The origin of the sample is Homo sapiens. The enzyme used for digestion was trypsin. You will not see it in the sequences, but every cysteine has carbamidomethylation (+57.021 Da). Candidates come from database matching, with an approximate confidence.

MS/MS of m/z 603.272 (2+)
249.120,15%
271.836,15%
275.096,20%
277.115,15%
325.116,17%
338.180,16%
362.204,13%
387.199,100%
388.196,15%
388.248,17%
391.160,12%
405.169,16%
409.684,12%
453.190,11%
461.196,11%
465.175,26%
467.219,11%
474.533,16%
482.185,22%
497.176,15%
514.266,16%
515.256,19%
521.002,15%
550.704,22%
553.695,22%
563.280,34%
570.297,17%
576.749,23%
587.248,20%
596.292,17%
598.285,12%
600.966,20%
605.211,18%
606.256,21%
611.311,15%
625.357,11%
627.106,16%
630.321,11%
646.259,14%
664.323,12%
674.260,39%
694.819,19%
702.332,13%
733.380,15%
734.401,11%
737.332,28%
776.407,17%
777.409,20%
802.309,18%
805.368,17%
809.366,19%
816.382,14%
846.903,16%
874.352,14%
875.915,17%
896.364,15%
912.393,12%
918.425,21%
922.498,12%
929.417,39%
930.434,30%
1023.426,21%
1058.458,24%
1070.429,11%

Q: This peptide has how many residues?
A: Residue count: 9.

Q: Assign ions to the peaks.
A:
| m/z | ion |
|---|---|
| 387.20 | y3 +PDR |
| 515.26 | y4 +Q |
| 929.42 | y7 +NNW |
| 1058.46 | y8 +E |
| 277.12 | b2 +FE |
| 391.16 | b3 +N |
| 912.39 | y7-NH3 |
| 674.26 | b5-NH3 |
| 802.31 | b6-NH3 |
| 249.12 | a2 |

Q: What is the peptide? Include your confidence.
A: FENNWQPDR (0.98)